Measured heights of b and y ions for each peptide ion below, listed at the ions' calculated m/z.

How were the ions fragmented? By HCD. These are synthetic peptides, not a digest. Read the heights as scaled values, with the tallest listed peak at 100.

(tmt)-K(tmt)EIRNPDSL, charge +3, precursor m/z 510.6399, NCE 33
pic 132.102 intensité 56 <y1>
pic 219.134 intensité 67 <y2>
pic 294.218 intensité 33 <b1++>
pic 358.739 intensité 100 <b2++>
pic 415.281 intensité 22 <b3++>
pic 431.214 intensité 33 <y4>
pic 493.332 intensité 44 <b4++>
pic 545.257 intensité 11 <y5>
pic 550.353 intensité 22 <b5++>
pic 656.393 intensité 56 <b7++>
pic 699.909 intensité 11 <b8++>
pic 814.442 intensité 33 <y7>
pic 943.484 intensité 11 <y8>

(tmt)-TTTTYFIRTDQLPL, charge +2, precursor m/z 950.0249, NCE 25
pic 229.155 intensité 30 <y2>
pic 331.218 intensité 10 <b1>
pic 342.239 intensité 4 <y3>
pic 432.266 intensité 5 <b2>
pic 533.313 intensité 5 <b3>
pic 607.343 intensité 5 <b8++>
pic 634.361 intensité 6 <b4>
pic 715.380 intensité 71 <b10++>
pic 779.409 intensité 25 <b11++>
pic 797.424 intensité 3 <b5>
pic 835.951 intensité 100 <b12++>
pic 842.473 intensité 7 <y7>
pic 884.478 intensité 24 <b13++>
pic 944.493 intensité 7 <b6>
pic 1057.577 intensité 4 <b7>
pic 1102.625 intensité 5 <y9>
pic 1265.689 intensité 3 <y10>
pic 1366.737 intensité 3 <y11>
pic 1670.895 intensité 8 <b12>

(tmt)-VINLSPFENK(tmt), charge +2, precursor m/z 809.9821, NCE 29
pic 329.239 intensité 59 <b1>
pic 376.276 intensité 15 <y1>
pic 442.323 intensité 41 <b2>
pic 490.319 intensité 26 <y2>
pic 556.366 intensité 34 <b3>
pic 619.361 intensité 7 <y3>
pic 669.450 intensité 54 <b4>
pic 756.482 intensité 81 <b5>
pic 863.482 intensité 100 <y5>
pic 950.514 intensité 65 <y6>
pic 1000.603 intensité 2 <b7>
pic 1063.599 intensité 20 <y7>
pic 1129.646 intensité 17 <b8>
pic 1177.641 intensité 47 <y8>
pic 1243.688 intensité 9 <b9>
pic 1290.725 intensité 56 <y9>

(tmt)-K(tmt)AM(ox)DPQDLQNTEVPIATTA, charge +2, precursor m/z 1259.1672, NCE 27
pic 191.103 intensité 1 <y2>
pic 363.187 intensité 2 <y4>
pic 573.324 intensité 59 <y6>
pic 587.428 intensité 3 <b1>
pic 658.465 intensité 1 <b2>
pic 672.393 intensité 7 <y7>
pic 751.408 intensité 4 <b9++>
pic 805.501 intensité 1 <b3>
pic 808.429 intensité 5 <b10++>
pic 858.953 intensité 5 <b11++>
pic 920.528 intensité 25 <b4>
pic 923.474 intensité 43 <b12++>
pic 973.009 intensité 100 <b13++>
pic 1021.535 intensité 4 <b14++>
pic 1078.077 intensité 18 <b15++>
pic 1113.596 intensité 15 <b16++>
pic 1145.639 intensité 1 <b6>
pic 1164.120 intensité 7 <b17++>
pic 1214.643 intensité 4 <b18++>
pic 1257.668 intensité 1 <y12>
pic 1260.666 intensité 6 <b7>
pic 1373.750 intensité 2 <b8>
pic 1501.808 intensité 2 <b9>
pic 1597.807 intensité 2 <y15>
pic 1845.942 intensité 1 <b12>
pic 1945.010 intensité 5 <b13>

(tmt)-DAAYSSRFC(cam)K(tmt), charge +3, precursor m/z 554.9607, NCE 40
pic 268.657 intensité 4 <y2++>
pic 342.191 intensité 3 <y3++>
pic 345.197 intensité 53 <b1>
pic 376.276 intensité 61 <y1>
pic 416.234 intensité 40 <b2>
pic 420.242 intensité 3 <y4++>
pic 463.758 intensité 8 <y5++>
pic 487.271 intensité 100 <b3>
pic 490.754 intensité 16 <b7++>
pic 507.274 intensité 8 <y6++>
pic 536.306 intensité 69 <y2>
pic 564.288 intensité 4 <b8++>
pic 588.805 intensité 9 <y7++>
pic 624.324 intensité 14 <y8++>
pic 644.303 intensité 6 <b9++>
pic 650.335 intensité 59 <b4>
pic 659.842 intensité 74 <y9++>
pic 683.375 intensité 64 <y3>
pic 737.367 intensité 29 <b5>
pic 824.399 intensité 13 <b6>
pic 1013.540 intensité 4 <y6>
pic 1176.603 intensité 4 <y7>

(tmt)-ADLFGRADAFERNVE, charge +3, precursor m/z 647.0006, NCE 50
pic 148.060 intensité 8 <y1>
pic 247.129 intensité 3 <y2>
pic 301.207 intensité 12 <b1>
pic 416.234 intensité 100 <b2>
pic 445.258 intensité 5 <b6++>
pic 517.273 intensité 7 <y4>
pic 529.318 intensité 35 <b3>
pic 538.290 intensité 35 <b8++>
pic 573.809 intensité 8 <b9++>
pic 646.315 intensité 4 <y5>
pic 647.343 intensité 3 <b10++>
pic 676.387 intensité 12 <b4>
pic 711.864 intensité 3 <b11++>
pic 733.408 intensité 7 <b5>
pic 793.384 intensité 3 <y6>
pic 864.421 intensité 12 <y7>
pic 1050.485 intensité 2 <y9>

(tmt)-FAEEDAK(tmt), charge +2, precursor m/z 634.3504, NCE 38
pic 376.276 intensité 42 <y1>
pic 377.239 intensité 40 <b1>
pic 447.313 intensité 100 <y2>
pic 448.276 intensité 17 <b2>
pic 562.340 intensité 19 <y3>
pic 577.318 intensité 23 <b3>
pic 691.382 intensité 23 <y4>
pic 706.361 intensité 15 <b4>
pic 820.425 intensité 18 <y5>
pic 821.388 intensité 76 <b5>
pic 891.462 intensité 34 <y6>

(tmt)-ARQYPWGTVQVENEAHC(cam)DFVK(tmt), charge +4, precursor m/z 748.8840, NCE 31
pic 376.276 intensité 2 <y1>
pic 517.768 intensité 1 <y6++>
pic 748.430 intensité 100 <b4>
pic 897.470 intensité 2 <y5>
pic 944.481 intensité 2 <b14++>
pic 980.000 intensité 2 <b15++>

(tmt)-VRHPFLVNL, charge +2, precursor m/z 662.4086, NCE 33
pic 132.102 intensité 2 <y1>
pic 246.145 intensité 15 <y2>
pic 329.239 intensité 5 <b1>
pic 345.213 intensité 5 <y3>
pic 360.229 intensité 4 <b4++>
pic 433.764 intensité 38 <b5++>
pic 458.297 intensité 3 <y4>
pic 485.340 intensité 13 <b2>
pic 490.306 intensité 95 <b6++>
pic 539.840 intensité 96 <b7++>
pic 596.861 intensité 100 <b8++>
pic 605.366 intensité 19 <y5>
pic 622.399 intensité 15 <b3>
pic 702.419 intensité 8 <y6>
pic 839.477 intensité 3 <y7>
pic 866.520 intensité 4 <b5>
pic 979.604 intensité 8 <b6>
pic 995.578 intensité 6 <y8>
pic 1078.672 intensité 12 <b7>

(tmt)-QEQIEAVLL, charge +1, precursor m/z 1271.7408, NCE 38
pic 358.229 intensité 32 <b1>
pic 487.271 intensité 55 <b2>
pic 615.330 intensité 100 <b3>
pic 728.414 intensité 35 <b4>
pic 857.457 intensité 90 <b5>
pic 928.494 intensité 57 <b6>
pic 1027.562 intensité 15 <b7>
pic 1140.646 intensité 3 <b8>

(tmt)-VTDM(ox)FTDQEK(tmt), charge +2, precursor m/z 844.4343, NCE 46
pic 329.239 intensité 66 <b1>
pic 376.276 intensité 48 <y1>
pic 430.286 intensité 24 <b2>
pic 505.318 intensité 18 <y2>
pic 545.313 intensité 100 <b3>
pic 633.377 intensité 27 <y3>
pic 692.349 intensité 2 <b4>
pic 748.404 intensité 27 <y4>
pic 849.452 intensité 4 <y5>
pic 996.520 intensité 2 <y6>

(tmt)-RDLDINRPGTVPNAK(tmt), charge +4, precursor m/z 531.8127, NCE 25
pic 329.708 intensité 100 <y4++>
pic 365.208 intensité 100 <b4++>
pic 489.614 intensité 33 <b11+++>
pic 559.979 intensité 33 <b13+++>
pic 658.409 intensité 33 <y4>
pic 698.417 intensité 67 <y11++>
pic 733.917 intensité 100 <b11++>

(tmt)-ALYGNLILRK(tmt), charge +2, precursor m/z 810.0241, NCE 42
pic 301.207 intensité 100 <b1>
pic 376.276 intensité 46 <y1>
pic 414.291 intensité 48 <b2>
pic 532.377 intensité 6 <y2>
pic 577.355 intensité 17 <b3>
pic 622.390 intensité 3 <b9++>
pic 634.376 intensité 10 <b4>
pic 645.461 intensité 5 <y3>
pic 659.924 intensité 2 <y9++>
pic 748.419 intensité 30 <b5>
pic 758.545 intensité 4 <y4>
pic 861.503 intensité 23 <b6>
pic 871.629 intensité 3 <y5>
pic 974.587 intensité 13 <b7>
pic 985.672 intensité 3 <y6>
pic 1042.693 intensité 12 <y7>
pic 1087.671 intensité 8 <b8>
pic 1205.757 intensité 14 <y8>
pic 1243.772 intensité 2 <b9>
pic 1318.841 intensité 9 <y9>